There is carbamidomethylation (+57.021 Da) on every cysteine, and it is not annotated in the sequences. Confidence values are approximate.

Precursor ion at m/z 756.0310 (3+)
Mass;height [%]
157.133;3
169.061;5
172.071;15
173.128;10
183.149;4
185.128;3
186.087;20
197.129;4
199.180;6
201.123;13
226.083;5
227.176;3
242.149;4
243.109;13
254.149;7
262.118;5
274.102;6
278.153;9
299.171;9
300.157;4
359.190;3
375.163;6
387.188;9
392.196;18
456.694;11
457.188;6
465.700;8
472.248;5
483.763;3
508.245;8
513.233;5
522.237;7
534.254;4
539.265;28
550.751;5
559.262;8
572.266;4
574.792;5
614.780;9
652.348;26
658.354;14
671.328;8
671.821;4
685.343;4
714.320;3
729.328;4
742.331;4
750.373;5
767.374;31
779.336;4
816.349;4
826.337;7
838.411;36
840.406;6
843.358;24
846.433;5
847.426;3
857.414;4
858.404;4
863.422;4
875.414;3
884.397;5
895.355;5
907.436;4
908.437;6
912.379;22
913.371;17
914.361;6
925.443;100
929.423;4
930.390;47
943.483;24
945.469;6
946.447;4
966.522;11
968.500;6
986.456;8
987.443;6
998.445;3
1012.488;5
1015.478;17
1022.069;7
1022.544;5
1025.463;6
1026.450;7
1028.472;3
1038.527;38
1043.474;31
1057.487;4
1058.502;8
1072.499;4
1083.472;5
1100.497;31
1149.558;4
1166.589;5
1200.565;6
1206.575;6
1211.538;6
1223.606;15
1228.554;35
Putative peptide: NGAEDRAESIGQLSADIFNMK
Certainty: confident
Modified residues: none; Formula: C94H152N28O35S; Calculated monoisotopic mass: 2265.0696 Da; Precursor mass error: +0.7 ppm; Backbone bonds with an ion: 15 of 20; From protein: Metal-dependent carboxypeptidase (BATR1942_08895, A0ABN3ZD92); Position in protein: 38-58; Observed mass: 2265.071 Da; Residues the ladder does not order: N1-G2, E4-A7, M20-K21
Annotated peaks:
y8+: 925.44
b9+: 930.39
y9+: 1038.53
y7+: 838.41
b12+: 1228.55
b10+: 1043.47
y6+: 767.37
b11+: 1100.50
y4+: 539.27
y5+: 652.35
b8+: 843.36
b9-H2O+: 912.38
int(GQ): 186.09
y3+: 392.20
b9-NH3+: 913.37
a10+: 1015.48
y11+: 1223.61
b2+: 172.07
b3+: 243.11
int(SI): 201.12
b9-H2O++: 456.69
int(SI-CO): 173.13
y2+: 278.15
b12++: 614.78
int(IGQ): 299.17
int(ESIG): 387.19
b13++: 671.33
b19-NH3++: 986.46
b9++: 465.70
b10-NH3+: 1026.45
b10++: 522.24
b8-NH3+: 826.34
int(SAD): 274.10
a12+: 1200.57
y11-NH3+: 1206.58
b10-H2O+: 1025.46
b9-NH3++: 457.19
y18++: 1012.49
y10-H2O++: 574.79
b11-NH3+: 1083.47
int(FN): 262.12
b3-NH3+: 226.08
b10-H2O++: 513.23
b11++: 550.75
y10+: 1166.59
y8-H2O+: 907.44
a11+: 1072.50
int(ADI): 300.16
y10-NH3+: 1149.56
int(QL): 242.15
b7+: 714.32

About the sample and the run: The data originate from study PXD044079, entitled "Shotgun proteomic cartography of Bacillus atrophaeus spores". The sample comes from Bacillus atrophaeus ATCC 9372. Sample details: strain: ATCC 9372; material: spores; extract: SDS-PAGE single band, trypsin digest. The peptides come from proteins digested with trypsin. Instrument used: Q Exactive HF.